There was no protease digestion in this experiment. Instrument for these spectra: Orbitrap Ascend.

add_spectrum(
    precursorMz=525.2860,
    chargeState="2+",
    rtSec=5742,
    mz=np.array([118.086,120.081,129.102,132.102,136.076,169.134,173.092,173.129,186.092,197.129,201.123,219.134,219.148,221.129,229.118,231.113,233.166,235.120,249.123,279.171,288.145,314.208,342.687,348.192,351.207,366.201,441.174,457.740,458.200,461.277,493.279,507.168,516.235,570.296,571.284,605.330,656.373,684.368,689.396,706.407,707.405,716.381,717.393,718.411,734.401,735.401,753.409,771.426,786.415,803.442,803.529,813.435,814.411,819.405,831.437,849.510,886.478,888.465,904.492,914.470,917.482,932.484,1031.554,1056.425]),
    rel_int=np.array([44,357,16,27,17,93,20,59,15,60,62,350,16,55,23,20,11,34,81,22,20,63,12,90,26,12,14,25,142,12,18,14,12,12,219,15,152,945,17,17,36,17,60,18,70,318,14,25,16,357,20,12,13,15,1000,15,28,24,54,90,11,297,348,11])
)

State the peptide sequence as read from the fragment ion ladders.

Since the precursor at m/z 525.2860 has charge 2+, its neutral mass is 1048.557 Da.

y series (read from the C-terminus; start 19.018, water plus a proton):
y1 118.086: +99.068 = V
y2 219.134: +101.048 = T
y3 366.201: +147.067 = F
y ion 707.405: +341.204 = a gap, left open
Final y -> MH+: 342.16 = a gap, left open

Beginning at a proton (1.007), read the b ions from the N-terminus:
b ion 458.200: +457.193 = a gap, left open
b ion 571.284: +113.084 = L/I
b ion 684.368: +113.084 = L/I
b ion 831.437: +147.069 = F
b ion 932.484: +101.047 = T
MH+ less water exceeds the last b ion by 99.07, corresponding to V

Joining the ladders at b 458.200 and y 707.405: 115.03 = D

Together the steps give [342.16]DLLFTV, with each open stretch written as its mass. L is written for L/I.

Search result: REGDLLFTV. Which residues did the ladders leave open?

REG weighs 342.165, for the gap of 342.16.
The peptide's calculated mass is 1048.555 Da.

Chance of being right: 0.99
Ion assignments: y1 (118.086), y2 (219.134), y3 (366.201), y6 (707.405), b4 (458.200), b5 (571.284), b6 (684.368), b6^2 (342.687), b7 (831.437), b8 (932.484), y2-18 (201.123), y3-18 (348.192), y4-18 (461.277), b4-17 (441.174), b7-17 (814.411), b8-18 (914.470), b8-18^2 (457.740), a6 (656.373), a7 (803.442), a8 (904.492), int FT-28 (221.129), int DL (229.118), int FT-18 (231.113), int FT (249.123), immonium F (120.081)